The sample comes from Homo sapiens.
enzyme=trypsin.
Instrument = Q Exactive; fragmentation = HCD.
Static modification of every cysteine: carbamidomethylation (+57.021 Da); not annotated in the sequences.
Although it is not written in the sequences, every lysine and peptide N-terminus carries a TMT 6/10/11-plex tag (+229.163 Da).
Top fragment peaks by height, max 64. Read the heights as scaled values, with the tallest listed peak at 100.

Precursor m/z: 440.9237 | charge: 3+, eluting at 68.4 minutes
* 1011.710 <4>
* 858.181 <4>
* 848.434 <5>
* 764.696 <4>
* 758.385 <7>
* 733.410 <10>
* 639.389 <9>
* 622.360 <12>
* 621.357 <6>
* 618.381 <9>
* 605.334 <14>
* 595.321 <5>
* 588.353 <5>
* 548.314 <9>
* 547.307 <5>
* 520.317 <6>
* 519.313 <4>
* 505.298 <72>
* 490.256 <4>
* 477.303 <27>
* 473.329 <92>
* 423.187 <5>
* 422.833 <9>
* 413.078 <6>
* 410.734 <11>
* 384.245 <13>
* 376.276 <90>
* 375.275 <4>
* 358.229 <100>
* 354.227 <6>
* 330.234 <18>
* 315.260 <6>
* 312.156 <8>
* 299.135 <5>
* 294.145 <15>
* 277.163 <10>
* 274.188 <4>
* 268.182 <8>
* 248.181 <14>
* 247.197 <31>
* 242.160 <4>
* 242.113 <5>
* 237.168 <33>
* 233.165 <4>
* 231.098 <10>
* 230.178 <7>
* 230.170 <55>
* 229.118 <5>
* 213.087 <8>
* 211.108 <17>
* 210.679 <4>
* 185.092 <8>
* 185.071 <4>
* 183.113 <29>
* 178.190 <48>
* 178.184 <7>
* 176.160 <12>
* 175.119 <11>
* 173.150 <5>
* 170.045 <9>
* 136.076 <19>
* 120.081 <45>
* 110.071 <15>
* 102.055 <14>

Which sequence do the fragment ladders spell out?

Precursor m/z 440.9237 at 3+ works out to 1319.749 Da neutral mass.

For the y series, read from the C-terminus and start from water plus a proton (19.018):
y1 376.276: +357.258 = K(+229.16)
y2 473.329: +97.053 = P
y3 588.353: +115.024 = D
MH+ exceeds the last y ion by 732.40, corresponding to an unread stretch

Reading from the N-terminal end, the b series starts at a proton (1.007):
b1 358.229: +357.222 = Q with the terminal +229.16
b2 505.298: +147.069 = F
b3 618.381: +113.083 = L/I
b4 733.410: +115.029 = D
b5 848.434: +115.024 = D
From the last b ion to the whole peptide (MH+, less water): 454.31 = maybe K(+229.16) + P; order not shown

The matching sequence is QFLDDPK, which has a calculated mass of 1319.749 Da. These steps cannot tell L from I.

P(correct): 98%
Explained peaks: y1 = 376.276 | y2 = 473.329 | y2++ = 237.168 | y3 = 588.353 | b1 = 358.229 | b2 = 505.298 | b3 = 618.381 | b4 = 733.410 | b5 = 848.434 | a1 = 330.234 | a2 = 477.303 | DP-CO internal = 185.092 | DP internal = 213.087 | LD internal = 229.118 | imm. F = 120.081 | tag ion = 230.170